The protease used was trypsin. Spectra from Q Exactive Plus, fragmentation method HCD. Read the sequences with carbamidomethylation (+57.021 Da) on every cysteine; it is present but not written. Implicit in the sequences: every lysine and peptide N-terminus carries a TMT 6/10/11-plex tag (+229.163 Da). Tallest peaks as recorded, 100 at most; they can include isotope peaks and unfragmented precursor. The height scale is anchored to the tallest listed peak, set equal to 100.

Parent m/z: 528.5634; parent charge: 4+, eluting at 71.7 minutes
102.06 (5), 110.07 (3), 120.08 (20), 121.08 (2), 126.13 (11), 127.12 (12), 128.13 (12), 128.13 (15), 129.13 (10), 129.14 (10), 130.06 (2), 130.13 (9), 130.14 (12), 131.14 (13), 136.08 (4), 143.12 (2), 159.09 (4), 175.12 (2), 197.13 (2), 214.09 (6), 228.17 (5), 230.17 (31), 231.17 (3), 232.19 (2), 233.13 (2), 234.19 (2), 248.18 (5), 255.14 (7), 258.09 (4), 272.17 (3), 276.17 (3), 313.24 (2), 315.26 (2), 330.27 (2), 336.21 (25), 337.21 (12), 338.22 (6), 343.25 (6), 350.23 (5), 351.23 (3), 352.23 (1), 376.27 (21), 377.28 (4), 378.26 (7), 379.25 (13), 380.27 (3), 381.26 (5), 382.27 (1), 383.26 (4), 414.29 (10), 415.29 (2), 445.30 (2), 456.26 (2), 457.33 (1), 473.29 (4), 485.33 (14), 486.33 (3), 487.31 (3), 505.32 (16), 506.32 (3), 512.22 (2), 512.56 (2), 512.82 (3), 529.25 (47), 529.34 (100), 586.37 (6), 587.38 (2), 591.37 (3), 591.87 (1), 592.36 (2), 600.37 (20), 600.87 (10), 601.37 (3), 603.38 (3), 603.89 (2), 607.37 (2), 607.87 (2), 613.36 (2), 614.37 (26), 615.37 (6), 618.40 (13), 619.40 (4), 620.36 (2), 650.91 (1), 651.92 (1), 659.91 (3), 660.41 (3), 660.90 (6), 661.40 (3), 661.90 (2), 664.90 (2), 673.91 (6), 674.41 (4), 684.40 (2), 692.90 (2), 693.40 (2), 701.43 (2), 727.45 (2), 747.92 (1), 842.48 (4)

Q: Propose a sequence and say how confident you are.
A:
1. LAAELN[Deamidated]KFM[Oxidation]LEK: 0.99

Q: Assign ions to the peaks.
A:
imm E	102.06
imm F	120.08
imm F isotope	121.08
tag reporter	126.13
tag reporter	127.12
tag reporter	128.13
tag reporter	128.13
tag reporter	129.13
tag reporter	129.14
tag reporter	130.13
tag reporter	130.14
tag reporter	131.14
intact tag	230.17
intact tag isotope	231.17
a1	315.26
b1	343.25
y1	376.27
y1 isotope	377.28
b2	414.29
b2 isotope	415.29
int(N[Deamidated]K-CO)	445.30
a3	457.33
int(N[Deamidated]K)	473.29
b3	485.33
b3 isotope	486.33
y2-H2O	487.31
y2	505.32
y2 isotope	506.32
p-CH4SO 4+	512.56
p-CH4SO 4+ isotope	512.82
a4	586.37
a4 isotope	587.38
b7-H2O 2+	591.37
b7-H2O 2+ isotope	591.87
b7 2+	600.37
b7 2+ isotope	600.87
b7 2+ 2nd isotope	601.37
b4	614.37
b4 isotope	615.37
y3	618.40
y3 isotope	619.40
int(N[Deamidated]KF)	620.36
y7-CH4SO 2+	660.90
y7-CH4SO 2+ isotope	661.40
y7-CH4SO 2+ 2nd isotope	661.90
b8-H2O 2+	664.90
b8 2+	673.91
b8 2+ isotope	674.41
y7 2+	692.90
y7 2+ isotope	693.40
y4-CH4SO	701.43
b5	727.45
b6	842.48

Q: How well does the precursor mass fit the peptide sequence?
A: Theory gives m/z 528.5652; the error is then -3.4 ppm.

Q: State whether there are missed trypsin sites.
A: missed=1; after K7.